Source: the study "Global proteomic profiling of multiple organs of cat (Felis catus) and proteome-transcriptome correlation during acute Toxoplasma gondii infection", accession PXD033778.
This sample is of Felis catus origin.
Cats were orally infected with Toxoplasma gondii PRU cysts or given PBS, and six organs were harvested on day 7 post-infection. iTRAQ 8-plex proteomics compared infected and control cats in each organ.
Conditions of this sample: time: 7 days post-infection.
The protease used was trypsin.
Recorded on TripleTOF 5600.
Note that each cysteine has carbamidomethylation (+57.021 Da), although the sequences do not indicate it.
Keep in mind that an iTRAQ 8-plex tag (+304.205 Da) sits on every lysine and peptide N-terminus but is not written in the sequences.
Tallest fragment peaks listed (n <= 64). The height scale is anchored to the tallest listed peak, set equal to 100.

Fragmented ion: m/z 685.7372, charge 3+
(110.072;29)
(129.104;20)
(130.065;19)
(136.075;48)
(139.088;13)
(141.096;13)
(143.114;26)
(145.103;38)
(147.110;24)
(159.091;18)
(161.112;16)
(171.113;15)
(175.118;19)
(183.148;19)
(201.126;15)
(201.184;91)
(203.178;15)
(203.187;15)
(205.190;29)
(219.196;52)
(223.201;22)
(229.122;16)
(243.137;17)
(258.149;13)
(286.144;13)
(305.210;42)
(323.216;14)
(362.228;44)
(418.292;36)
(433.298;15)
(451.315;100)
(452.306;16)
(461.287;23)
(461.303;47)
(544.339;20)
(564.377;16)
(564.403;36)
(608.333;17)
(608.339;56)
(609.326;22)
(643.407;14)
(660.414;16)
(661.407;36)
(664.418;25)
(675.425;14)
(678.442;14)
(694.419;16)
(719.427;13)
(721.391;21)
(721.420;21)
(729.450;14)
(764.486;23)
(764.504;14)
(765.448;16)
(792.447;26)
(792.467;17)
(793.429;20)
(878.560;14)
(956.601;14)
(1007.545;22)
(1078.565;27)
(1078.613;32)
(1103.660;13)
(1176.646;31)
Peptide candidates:
* LAEEM[+15.9949]LGLARSLK	90%
Modifications: oxidation on M5
Chemical formula: C76[13C]14H159N23[15N]2O26S
Backbone bonds with an ion: 6 of 12
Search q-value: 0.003
Taxon: Felis catus
Order taken from the database: A2-E3, E4-L6, G7-L8, A9-S11
Peak assignments: 305.21 is tag ion, 418.29 is b1+, 451.32 is y1+, 564.40 is y2+, 719.43 is y10++, 878.56 is y5+, 1007.55 is b6+